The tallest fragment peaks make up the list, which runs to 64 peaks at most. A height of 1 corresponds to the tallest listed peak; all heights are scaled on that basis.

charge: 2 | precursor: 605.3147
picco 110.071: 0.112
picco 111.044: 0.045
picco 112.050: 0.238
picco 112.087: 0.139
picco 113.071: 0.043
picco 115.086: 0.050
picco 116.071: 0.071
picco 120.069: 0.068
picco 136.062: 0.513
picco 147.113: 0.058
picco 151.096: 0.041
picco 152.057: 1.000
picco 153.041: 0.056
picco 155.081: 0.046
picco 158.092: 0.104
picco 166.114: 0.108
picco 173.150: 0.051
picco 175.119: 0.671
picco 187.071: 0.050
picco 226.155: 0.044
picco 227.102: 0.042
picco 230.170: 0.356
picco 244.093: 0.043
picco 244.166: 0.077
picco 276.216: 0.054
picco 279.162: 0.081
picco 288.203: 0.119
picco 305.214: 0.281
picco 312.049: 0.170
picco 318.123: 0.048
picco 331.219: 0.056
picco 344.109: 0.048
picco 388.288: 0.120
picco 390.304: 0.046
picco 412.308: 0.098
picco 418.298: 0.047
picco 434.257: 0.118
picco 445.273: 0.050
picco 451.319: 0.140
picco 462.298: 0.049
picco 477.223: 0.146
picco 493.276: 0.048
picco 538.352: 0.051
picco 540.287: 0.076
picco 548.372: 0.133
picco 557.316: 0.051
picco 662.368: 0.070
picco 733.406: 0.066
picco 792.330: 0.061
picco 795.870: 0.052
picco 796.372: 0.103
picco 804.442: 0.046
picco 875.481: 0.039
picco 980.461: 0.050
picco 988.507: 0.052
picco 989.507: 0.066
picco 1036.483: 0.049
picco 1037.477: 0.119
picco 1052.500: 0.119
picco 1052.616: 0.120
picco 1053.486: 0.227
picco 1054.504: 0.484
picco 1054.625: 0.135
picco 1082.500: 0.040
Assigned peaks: {"175.12": "y1", "477.22": "y4", "792.33": "y7", "418.30": "b1", "733.41": "b4", "804.44": "b5", "875.48": "b6", "158.09": "y1-NH3", "318.12": "y2-NH3", "390.30": "a1", "112.09": "imm R-NH3", "305.21": "intact tag"}
First choice: [TMTpro]-LGEEAAC[Carbamidomethyl]R (98%)
Modified residues: a TMTpro tag on the N-terminus and carbamidomethylation on C7; Calculated monoisotopic mass: 1208.6144 Da; Precursor mass error: +0.4 ppm; Cleavages seen: 5 of 7; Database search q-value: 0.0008; Source protein: Testis-specific Y-encoded-like protein 5 (TSPYL5, Q86VY4); Position in protein: 73-80; Residues whose order the peaks leave open: G2-E4

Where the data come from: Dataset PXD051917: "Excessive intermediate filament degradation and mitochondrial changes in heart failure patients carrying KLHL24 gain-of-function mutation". The sample comes from Homo sapiens. The study asks how a gain-of-function mutation in the ubiquitin ligase adaptor KLHL24 causes heart failure. It compares patient-derived induced pluripotent stem cell cardiomyocytes carrying the mutation with gene-repaired isogenic controls by TMT proteomics, and patient left ventricle tissue with control tissue by label-free proteomics. enzyme=trypsin. The measurements used Orbitrap Exploris 480 as the mass spectrometer and HCD for fragmentation.